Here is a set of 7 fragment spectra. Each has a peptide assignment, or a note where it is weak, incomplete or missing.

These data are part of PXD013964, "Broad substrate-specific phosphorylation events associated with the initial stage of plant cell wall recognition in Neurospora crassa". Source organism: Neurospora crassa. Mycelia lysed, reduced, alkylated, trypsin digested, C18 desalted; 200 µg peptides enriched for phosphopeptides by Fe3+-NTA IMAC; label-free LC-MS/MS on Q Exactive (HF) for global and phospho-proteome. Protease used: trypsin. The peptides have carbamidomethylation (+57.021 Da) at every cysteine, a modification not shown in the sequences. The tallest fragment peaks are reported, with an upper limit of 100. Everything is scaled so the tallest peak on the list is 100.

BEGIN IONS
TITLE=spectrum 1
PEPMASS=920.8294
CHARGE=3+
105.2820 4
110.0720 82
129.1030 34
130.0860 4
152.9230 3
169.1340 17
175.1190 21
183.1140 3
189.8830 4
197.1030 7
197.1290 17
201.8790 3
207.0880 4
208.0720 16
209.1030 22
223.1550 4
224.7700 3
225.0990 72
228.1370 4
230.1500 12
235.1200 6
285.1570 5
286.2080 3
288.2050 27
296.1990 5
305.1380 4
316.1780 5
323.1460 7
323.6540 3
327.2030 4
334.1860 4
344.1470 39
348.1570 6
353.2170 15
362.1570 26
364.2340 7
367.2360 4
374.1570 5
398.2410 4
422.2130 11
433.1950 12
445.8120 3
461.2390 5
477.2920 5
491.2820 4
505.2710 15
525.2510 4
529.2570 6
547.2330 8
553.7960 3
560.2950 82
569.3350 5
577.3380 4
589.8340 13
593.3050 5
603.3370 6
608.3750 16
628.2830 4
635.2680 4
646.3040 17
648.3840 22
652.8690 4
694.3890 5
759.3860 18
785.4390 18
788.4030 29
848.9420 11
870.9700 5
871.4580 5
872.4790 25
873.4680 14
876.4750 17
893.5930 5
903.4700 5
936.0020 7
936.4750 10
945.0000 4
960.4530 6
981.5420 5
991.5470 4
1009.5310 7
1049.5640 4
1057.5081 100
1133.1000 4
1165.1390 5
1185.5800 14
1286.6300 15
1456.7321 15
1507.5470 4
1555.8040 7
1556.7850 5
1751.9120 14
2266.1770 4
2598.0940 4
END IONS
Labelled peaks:
175.1190 → y(1)
560.2950 → y(4)
788.4030 → y(6)
960.4530 → y(8)
1057.5081 → y(9)
529.2570 → y(9)^2+
593.3050 → y(10)^2+
1286.6300 → y(11)
1456.7321 → y(13)
1555.8040 → y(14)
876.4750 → y(16)^2+
945.0000 → y(17)^2+
225.0990 → b(2)
362.1570 → b(3)
433.1950 → b(4)
547.2330 → b(5)
646.3040 → b(6)
323.6540 → b(6)^2+
759.3860 → b(7)
872.4790 → b(8)
1009.5310 → b(9)
505.2710 → b(9)^2+
553.7960 → b(10)^2+
603.3370 → b(11)^2+
652.8690 → b(12)^2+
936.0020 → y(17)-H2O^2+
936.4750 → y(17)-NH3^2+
1049.5640 → y(19)-NH3^2+
207.0880 → b(2)-H2O
344.1470 → b(3)-H2O
197.1030 → a(2)
981.5420 → a(9)
169.1340 → internal-PV-CO
197.1290 → internal-PV
209.1030 → internal-HA
230.1500 → internal-TK
235.1200 → internal-HP
285.1570 → internal-ANV
296.1990 → internal-PVV
323.1460 → internal-HAN
327.2030 → internal-NVL
334.1860 → internal-HPV
353.2170 → internal-PVVG
364.2340 → internal-LIH
398.2410 → internal-ANVL
422.2130 → internal-HANV
110.0720 → imm H
Match: SHHANVLIHPVVGLTKPGDIDHFTR, 99%
Molecular formula: C124H194N38O34; Explained intensity: 70%; Protein match: Sulfate adenylyltransferase (cys-11, Q7SE75); Precursor neutral mass: 2759.466 Da

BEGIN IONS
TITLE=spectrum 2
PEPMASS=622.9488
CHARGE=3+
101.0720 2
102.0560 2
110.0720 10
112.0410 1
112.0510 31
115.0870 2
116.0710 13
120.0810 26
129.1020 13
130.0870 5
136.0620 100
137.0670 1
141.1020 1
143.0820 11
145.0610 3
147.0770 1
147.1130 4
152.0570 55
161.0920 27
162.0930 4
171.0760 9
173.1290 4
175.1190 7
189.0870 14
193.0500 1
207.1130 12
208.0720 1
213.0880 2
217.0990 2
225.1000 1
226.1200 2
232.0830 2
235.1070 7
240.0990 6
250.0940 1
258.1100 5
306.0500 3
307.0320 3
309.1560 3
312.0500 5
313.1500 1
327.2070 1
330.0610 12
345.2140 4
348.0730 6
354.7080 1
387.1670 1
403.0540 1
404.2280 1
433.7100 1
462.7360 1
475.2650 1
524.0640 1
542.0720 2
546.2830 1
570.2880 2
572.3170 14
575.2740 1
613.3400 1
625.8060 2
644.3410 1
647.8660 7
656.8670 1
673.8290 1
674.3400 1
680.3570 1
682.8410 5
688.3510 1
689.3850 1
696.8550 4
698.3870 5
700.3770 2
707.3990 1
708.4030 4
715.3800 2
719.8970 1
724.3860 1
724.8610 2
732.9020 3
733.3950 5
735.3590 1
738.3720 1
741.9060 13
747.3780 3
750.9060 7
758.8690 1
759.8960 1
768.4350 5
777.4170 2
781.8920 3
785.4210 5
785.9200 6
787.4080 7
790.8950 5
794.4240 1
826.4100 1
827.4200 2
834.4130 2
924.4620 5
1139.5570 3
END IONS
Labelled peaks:
147.1130 → y(1)
345.2140 → y(3)
433.7100 → y(7)^2+
189.0870 → b(2)
129.1020 → y(1)-H2O
130.0870 → y(1)-NH3
116.0710 → y(2)-NH3^2+
327.2070 → y(3)-H2O
768.4350 → y(7)-H3PO4
696.8550 → y(12)-H3PO4^2+
747.3780 → y(13)-H3PO4^2+
790.8950 → y(14)-H3PO4^2+
834.4130 → y(15)-H3PO4^2+
171.0760 → b(2)-H2O
258.1100 → b(3)-H2O
161.0920 → a(2)
Match: TSSTSITRS(ph)PTRS(ph)PTK, 50%; TSSTS(ph)ITRSPTRS(ph)PTK, 10%; TSSTSITRS(ph)PT(ph)RSPTK, 5%
The peaks do not settle the modification site.
Precursor neutral mass: 1865.825 Da

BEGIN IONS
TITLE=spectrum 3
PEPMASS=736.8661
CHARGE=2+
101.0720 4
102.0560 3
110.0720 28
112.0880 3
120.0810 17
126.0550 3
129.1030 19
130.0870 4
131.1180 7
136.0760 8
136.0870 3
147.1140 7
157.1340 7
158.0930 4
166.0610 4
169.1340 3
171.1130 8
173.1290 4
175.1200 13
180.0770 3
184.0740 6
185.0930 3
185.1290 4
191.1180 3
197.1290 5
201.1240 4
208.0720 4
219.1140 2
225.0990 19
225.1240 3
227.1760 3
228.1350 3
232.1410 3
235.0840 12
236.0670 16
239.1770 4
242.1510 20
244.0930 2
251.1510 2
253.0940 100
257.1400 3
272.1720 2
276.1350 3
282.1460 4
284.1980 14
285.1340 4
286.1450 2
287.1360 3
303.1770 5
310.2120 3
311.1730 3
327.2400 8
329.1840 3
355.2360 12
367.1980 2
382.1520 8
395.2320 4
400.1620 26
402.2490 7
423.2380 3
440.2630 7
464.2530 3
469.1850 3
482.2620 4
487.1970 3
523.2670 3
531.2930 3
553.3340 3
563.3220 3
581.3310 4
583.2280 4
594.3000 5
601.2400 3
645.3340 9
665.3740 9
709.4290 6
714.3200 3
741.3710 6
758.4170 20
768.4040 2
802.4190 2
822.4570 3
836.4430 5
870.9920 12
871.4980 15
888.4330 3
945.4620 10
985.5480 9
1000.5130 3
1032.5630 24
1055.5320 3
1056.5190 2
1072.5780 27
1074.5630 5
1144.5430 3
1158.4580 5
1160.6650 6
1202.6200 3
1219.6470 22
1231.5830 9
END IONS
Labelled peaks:
175.1200 → y(1)
523.2670 → y(5)
594.3000 → y(6)
741.3710 → y(7)
888.4330 → y(8)
945.4620 → y(9)
1144.5430 → y(11)
1231.5830 → y(12)
242.1510 → b(2)
329.1840 → b(3)
158.0930 → y(1)-NH3
225.1240 → b(2)-NH3
311.1730 → b(3)-H2O
101.0720 → imm Q
112.0880 → imm R-NH3
120.0810 → imm F
Match: LQSAQGFFASGGFR, 90%
Molecular formula: C67H97N19O19; Explained intensity: 14%; Protein match: Mitochondrial carrier (NCU01568, Q1K4X1); Precursor neutral mass: 1471.718 Da
Another precursor seems to contribute: DHFSNILNEVAGR (2+, m/z 736.37): y(2) 232.1410, b(2) 253.0940, y(3) 303.1770, b(3) 400.1620, y(4) 402.2490, b(4) 487.1970, y(5) 531.2930, b(5) 601.2400, y(6) 645.3340, b(6) 714.3200, y(7) 758.4170, y(8) 871.4980, y(9) 985.5480, y(10) 1072.5780, y(11) 1219.6470

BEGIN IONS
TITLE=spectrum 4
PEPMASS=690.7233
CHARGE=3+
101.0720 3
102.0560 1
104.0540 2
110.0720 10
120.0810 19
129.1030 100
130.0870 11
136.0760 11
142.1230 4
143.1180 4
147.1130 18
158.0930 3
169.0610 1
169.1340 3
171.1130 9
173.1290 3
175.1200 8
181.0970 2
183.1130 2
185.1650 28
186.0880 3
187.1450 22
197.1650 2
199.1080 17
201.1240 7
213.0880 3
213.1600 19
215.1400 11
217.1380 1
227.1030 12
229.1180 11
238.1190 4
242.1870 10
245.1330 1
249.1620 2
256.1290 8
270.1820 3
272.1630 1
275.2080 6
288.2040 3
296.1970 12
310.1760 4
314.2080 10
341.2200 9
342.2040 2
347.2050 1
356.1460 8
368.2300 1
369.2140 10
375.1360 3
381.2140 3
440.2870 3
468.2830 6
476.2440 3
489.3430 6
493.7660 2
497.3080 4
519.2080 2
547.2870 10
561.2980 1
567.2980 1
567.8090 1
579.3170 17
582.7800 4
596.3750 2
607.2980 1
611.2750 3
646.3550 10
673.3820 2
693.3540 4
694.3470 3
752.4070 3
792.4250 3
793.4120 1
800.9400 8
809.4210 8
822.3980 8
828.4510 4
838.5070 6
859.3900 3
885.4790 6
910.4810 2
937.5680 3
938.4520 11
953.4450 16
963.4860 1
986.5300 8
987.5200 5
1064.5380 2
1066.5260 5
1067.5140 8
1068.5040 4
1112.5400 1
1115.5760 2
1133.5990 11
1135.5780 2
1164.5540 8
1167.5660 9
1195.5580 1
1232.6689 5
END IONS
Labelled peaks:
147.1130 → y(1)
275.2080 → y(2)
489.3430 → y(4)
828.4510 → y(7)
885.4790 → y(8)
986.5300 → y(9)
493.7660 → y(9)^2+
1133.5990 → y(10)
567.2980 → y(10)^2+
1232.6689 → y(11)
673.3820 → y(12)^2+
752.4070 → y(14)^2+
800.9400 → y(15)^2+
229.1180 → b(2)
342.2040 → b(3)
838.5070 → b(8)
937.5680 → b(9)
129.1030 → y(1)-H2O
130.0870 → y(1)-NH3
1115.5760 → y(10)-H2O
792.4250 → y(15)-NH3^2+
201.1240 → a(2)
314.2080 → a(3)
238.1190 → internal-PTG-H2O
256.1290 → internal-PTG
270.1820 → internal-GLV
272.1630 → internal-TGL
369.2140 → internal-PTGL
440.2870 → internal-LKPT
468.2830 → internal-PTGLV
110.0720 → imm H
120.0810 → imm F
Match: LDLKPTGLVFTGHSDTLKK, 99%
Molecular formula: C94H156N24O28; Explained intensity: 43%; Protein match: Heat shock protein 90-associated (hsp90a, F5HII2); Precursor neutral mass: 2069.148 Da

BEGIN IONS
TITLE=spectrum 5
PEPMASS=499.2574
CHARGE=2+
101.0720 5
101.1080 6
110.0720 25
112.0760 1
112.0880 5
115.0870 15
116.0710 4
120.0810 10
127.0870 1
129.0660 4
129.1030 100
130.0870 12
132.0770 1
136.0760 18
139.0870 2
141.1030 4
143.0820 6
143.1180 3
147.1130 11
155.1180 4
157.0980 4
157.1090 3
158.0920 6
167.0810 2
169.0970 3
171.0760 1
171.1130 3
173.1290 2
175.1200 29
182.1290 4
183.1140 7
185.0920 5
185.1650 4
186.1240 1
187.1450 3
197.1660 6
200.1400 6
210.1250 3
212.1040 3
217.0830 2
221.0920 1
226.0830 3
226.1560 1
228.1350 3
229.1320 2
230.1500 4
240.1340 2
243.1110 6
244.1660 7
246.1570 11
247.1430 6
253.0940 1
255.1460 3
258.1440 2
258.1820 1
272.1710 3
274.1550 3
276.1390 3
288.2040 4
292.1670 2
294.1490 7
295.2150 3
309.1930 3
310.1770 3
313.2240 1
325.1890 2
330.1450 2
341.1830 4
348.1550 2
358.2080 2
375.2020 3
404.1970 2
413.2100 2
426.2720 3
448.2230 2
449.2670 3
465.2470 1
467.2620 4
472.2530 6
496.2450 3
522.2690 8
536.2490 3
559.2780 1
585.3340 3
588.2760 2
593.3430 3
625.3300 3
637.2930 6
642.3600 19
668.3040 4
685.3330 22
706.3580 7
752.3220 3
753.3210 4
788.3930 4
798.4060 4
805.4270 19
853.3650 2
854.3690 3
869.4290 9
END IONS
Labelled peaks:
147.1130 → y(1)
294.1490 → y(2)
536.2490 → y(4)
706.3580 → y(6)
869.4290 → y(7)
292.1670 → b(2)
129.1030 → y(1)-H2O
130.0870 → y(1)-NH3
230.1500 → y(2)-CH4SO
276.1390 → y(2)-H2O
358.2080 → y(3)-CH4SO
404.1970 → y(3)-H2O
472.2530 → y(4)-CH4SO
585.3340 → y(5)-CH4SO
642.3600 → y(6)-CH4SO
805.4270 → y(7)-CH4SO
274.1550 → b(2)-H2O
101.1080 → a(1)
467.2620 → precursor-CH4SO^2+
101.0720 → imm Q
136.0760 → imm Y
Match: KYGLNQM(ox)K, 90%
Molecular formula: C43H72N12O13S; Explained intensity: 42%; Protein match: Plasma membrane ATPase (pma-1, P07038); Precursor neutral mass: 996.500 Da

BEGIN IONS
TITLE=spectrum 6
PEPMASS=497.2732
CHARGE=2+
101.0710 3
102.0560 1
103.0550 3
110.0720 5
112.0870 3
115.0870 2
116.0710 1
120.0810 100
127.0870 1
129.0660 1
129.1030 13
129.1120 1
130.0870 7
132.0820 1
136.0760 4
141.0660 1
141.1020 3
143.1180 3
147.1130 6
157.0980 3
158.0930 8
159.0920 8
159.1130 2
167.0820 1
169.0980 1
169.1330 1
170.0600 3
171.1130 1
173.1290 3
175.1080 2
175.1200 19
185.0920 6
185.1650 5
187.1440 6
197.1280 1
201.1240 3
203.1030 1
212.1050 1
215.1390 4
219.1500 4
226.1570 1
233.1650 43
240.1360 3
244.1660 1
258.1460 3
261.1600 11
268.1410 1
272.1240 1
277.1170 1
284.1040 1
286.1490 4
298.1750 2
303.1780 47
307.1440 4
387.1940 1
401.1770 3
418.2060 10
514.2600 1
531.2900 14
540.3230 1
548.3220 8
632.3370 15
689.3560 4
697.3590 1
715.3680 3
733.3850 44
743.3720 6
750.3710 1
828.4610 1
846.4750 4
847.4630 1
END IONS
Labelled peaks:
175.1200 → y(1)
303.1780 → y(3)
418.2060 → y(4)
531.2900 → y(5)
632.3370 → y(6)
733.3850 → y(7)
846.4750 → y(8)
261.1600 → b(2)
158.0930 → y(1)-NH3
286.1490 → y(3)-NH3
401.1770 → y(4)-NH3
514.2600 → y(5)-NH3
715.3680 → y(7)-H2O
828.4610 → y(8)-H2O
233.1650 → a(2)
101.0710 → internal-GA-CO
129.0660 → internal-GA
175.1080 → internal-TT-CO
185.0920 → internal-TT-H2O
187.1440 → internal-LT-CO
197.1280 → internal-LT-H2O
203.1030 → internal-TT
215.1390 → internal-LT
112.0870 → imm R-NH3
120.0810 → imm F
Match: FLTTLDGAR, 99%
Molecular formula: C44H72N12O14; Explained intensity: 73%; Protein match: rRNA biogenesis protein RRP5 (NCU06272, Q7SB69); Precursor neutral mass: 992.532 Da

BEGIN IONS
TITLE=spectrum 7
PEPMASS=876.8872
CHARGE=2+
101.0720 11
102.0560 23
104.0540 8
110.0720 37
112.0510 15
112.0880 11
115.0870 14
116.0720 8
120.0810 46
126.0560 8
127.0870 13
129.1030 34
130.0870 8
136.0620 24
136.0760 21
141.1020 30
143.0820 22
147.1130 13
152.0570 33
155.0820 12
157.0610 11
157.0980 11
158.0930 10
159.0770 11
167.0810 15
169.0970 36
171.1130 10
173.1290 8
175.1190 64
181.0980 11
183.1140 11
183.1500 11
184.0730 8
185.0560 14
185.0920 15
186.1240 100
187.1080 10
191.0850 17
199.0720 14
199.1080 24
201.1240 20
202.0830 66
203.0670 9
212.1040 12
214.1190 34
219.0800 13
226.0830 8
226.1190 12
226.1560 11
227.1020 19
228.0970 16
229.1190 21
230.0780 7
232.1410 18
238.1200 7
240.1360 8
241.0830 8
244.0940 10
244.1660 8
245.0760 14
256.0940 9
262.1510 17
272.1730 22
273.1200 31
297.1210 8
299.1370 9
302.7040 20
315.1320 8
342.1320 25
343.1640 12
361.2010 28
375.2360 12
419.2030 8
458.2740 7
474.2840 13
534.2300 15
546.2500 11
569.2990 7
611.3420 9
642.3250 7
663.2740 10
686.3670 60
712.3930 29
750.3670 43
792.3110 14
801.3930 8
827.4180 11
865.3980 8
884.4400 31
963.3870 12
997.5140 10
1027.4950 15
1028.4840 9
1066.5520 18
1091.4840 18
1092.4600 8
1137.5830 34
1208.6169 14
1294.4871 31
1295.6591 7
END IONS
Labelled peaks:
175.1190 → y(1)
361.2010 → y(2)
474.2840 → y(3)
611.3420 → y(4)
712.3930 → y(5)
827.4180 → y(6)
884.4400 → y(7)
202.0830 → b(2)
273.1200 → b(3)
158.0930 → y(1)-NH3
1066.5520 → y(9)-H3PO4
1137.5830 → y(10)-H3PO4
569.2990 → y(10)-H3PO4^2+
1208.6169 → y(11)-H3PO4
1295.6591 → y(12)-H3PO4
184.0730 → b(2)-H2O
185.0560 → b(2)-NH3
256.0940 → b(3)-NH3
110.0720 → imm H
112.0880 → imm R-NH3
Match: SNASSAAS(ph)LGDTHIWR, 99%
Molecular formula: C70H110N23O28P; Explained intensity: 25%; Protein match: DUF221 domain-containing protein (NCU00789, Q7SFU1); Precursor neutral mass: 1751.760 Da